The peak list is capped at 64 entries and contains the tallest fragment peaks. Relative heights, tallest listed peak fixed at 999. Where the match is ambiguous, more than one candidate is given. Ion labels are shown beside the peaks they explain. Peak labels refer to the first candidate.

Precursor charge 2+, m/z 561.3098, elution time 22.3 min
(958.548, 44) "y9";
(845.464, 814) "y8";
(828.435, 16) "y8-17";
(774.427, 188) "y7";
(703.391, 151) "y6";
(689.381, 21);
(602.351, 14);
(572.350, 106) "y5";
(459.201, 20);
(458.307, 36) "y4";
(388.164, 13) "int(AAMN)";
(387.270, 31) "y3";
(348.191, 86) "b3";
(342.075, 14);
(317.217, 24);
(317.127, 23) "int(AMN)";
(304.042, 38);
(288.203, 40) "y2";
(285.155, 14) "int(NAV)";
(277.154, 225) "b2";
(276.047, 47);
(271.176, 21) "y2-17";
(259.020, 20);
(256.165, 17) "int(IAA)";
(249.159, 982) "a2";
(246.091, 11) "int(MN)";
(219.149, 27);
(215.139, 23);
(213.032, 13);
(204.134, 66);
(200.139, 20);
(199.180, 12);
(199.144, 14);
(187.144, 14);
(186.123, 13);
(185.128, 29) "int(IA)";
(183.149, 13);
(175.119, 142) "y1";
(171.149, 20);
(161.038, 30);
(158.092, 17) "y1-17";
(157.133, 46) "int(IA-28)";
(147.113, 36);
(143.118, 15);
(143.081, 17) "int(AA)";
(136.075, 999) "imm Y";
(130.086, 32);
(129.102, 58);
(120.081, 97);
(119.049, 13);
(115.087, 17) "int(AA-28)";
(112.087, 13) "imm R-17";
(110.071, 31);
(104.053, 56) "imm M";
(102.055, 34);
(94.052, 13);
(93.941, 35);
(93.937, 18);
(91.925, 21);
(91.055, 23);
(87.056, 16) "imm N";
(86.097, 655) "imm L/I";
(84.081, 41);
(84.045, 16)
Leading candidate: YIAAMNAVLR - 99%
PTMs: none
Formula: C50H84N14O13S
Error: -1.1 ppm
Bonds covered: 9 of 9
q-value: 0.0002
From protein: Probable butyrate kinase (buk, B5Y8N0)
Location: 291-300
Taxon: Coprothermobacter proteolyticus
Measured neutral mass: 1120.605 Da
Residues whose order the peaks leave open: none

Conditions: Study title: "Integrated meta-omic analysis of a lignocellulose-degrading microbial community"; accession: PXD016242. The sample: organism: SEM1b microbial consortium (Ruminiclostridium thermocellum, Coprothermobacter proteolyticus, Methanothermobacter thermautotrophicus and others); material: cells from culture; medium: spruce cellulose medium; time: 18 h. The protein sample was treated with trypsin for digestion. The spectra come from Q Exactive, and fragmentation was by HCD.